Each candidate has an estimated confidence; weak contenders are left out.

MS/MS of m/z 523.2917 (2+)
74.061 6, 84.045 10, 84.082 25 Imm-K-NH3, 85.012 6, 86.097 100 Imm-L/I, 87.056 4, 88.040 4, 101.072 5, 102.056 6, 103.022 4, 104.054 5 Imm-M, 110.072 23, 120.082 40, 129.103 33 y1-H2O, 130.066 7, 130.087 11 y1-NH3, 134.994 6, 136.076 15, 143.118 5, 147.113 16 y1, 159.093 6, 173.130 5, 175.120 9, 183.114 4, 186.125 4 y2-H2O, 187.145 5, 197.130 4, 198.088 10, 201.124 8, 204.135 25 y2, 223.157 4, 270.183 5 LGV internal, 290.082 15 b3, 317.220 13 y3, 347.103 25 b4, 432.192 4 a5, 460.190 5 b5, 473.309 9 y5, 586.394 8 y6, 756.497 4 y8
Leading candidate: [Formyl]-GGM[Oxidation]GLLGVIGK 0.90
Modified residues: formylation on the N-terminus and oxidation on M3
Formula: C45H80N12O14S
Calculated monoisotopic mass: 1044.5638 Da
Matched intensity: 61%
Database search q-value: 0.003
Precursor neutral mass: 1044.569 Da
Order not shown by the fragments: G1-M3, G7-V8

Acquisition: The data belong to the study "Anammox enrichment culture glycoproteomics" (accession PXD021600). The study covers Candidatus Kuenenia stuttgartensis and Candidatus Brocadia sapporoensis. Experimental condition: material: enrichment culture biomass. The digestion used trypsin. Fragmentation by HCD; spectra measured on Q Exactive.